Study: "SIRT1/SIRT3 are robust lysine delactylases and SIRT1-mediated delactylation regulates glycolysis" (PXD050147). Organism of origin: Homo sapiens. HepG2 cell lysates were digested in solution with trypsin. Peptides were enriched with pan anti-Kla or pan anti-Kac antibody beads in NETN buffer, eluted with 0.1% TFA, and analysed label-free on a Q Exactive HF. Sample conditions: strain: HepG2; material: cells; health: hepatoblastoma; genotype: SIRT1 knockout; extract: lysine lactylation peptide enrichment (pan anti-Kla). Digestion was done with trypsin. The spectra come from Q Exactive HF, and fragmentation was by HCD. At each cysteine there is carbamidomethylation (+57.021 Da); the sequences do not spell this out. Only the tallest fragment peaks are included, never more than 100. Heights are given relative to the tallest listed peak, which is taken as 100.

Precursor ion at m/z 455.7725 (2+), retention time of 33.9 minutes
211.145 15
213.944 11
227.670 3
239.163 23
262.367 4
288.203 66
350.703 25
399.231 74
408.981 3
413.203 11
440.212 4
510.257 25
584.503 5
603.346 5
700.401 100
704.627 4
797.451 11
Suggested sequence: LPPK[Lactyl]DLR
Chance of being right: 0.90
Calculated mass: 909.5284 Da
Precursor error: +2.3 ppm
Cleavages seen: 4 of 6
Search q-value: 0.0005
Protein match: Probable ATP-dependent RNA helicase DDX6 (DDX6, P26196)
Position in protein: 78-84
Species: Homo sapiens
Residues the ladder does not order: K4-D5, L6-R7
Marked peaks:
y2	288.203
y4	603.346
y5	700.401
y5^2+	350.703
y6	797.451
y6^2+	399.231
b2	211.145
int. PK[Lactyl]D	413.203
int. PPK[Lactyl]D	510.257